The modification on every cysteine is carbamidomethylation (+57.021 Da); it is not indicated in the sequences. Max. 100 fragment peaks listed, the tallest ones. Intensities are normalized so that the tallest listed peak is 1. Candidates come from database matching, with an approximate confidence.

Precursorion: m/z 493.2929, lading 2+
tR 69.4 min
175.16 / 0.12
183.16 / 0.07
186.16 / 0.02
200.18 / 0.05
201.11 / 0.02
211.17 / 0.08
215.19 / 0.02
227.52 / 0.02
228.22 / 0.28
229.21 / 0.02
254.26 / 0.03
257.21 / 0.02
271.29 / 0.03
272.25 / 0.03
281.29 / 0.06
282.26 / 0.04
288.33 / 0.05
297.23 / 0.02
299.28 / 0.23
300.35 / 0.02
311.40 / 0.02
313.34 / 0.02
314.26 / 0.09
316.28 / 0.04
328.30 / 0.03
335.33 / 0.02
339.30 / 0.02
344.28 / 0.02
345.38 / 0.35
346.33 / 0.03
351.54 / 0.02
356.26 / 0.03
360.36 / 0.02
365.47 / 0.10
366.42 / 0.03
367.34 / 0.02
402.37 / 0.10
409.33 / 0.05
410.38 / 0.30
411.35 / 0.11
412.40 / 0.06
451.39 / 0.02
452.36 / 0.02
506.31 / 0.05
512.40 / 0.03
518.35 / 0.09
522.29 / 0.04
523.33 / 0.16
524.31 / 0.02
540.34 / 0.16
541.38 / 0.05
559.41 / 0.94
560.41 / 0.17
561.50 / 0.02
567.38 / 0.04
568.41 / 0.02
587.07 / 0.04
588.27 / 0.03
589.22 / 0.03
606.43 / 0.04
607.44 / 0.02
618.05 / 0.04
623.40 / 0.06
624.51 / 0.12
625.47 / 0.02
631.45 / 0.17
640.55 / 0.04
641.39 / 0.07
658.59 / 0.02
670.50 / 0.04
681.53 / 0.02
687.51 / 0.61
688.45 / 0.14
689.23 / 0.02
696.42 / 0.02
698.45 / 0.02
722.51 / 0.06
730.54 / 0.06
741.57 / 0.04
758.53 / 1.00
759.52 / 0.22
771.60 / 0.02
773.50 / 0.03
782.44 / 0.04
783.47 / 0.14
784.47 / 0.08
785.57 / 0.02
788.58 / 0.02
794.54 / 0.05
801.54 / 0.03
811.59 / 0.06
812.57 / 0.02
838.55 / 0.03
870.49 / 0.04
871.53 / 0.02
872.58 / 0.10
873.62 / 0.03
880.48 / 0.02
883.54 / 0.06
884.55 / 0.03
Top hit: LNAQITGIR
Reliability: confident, 99%
Precursor mass error: -0.4 ppm
Backbone bonds with an ion: 8 of 8
Protein: Acetylornithine aminotransferase (B9G79_17650, A0A1Z3NCR8)
Order taken from the database: none
Fragment assignments: 175.16 y1 | 200.18 a2 | 211.17 b2-NH3 | 228.22 b2 | 281.29 b3-H2O | 288.33 y2 | 299.28 b3 | 328.30 y3-NH3 | 345.38 y3 | 409.33 b4-H2O | 523.33 b5-NH3 | 524.31 b5-NH3 isotope | 540.34 b5 | 559.41 y5 | 560.41 y5 isotope | 623.40 b6-H2O | 641.39 b6 | 681.53 b7-NH3 | 687.51 y6 | 688.45 y6 isotope | 698.45 b7 | 758.53 y7 | 759.52 y7 isotope | 794.54 b8-NH3 | 811.59 b8 | 812.57 b8 isotope | 872.58 y8 | 873.62 y8 isotope

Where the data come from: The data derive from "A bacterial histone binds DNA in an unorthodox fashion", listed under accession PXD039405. Recorded for this sample: organism: Bdellovibrio bacteriovorus; material: cells; extract: sucrose gradient top fraction (soluble cytosolic proteins); method: LTQ Orbitrap Velos, CID, 120 min stepped gradient. Protein digestion was performed with trypsin. The fragmentation method was CID. Fragment masses are of low resolution, good to about 0.5 m/z.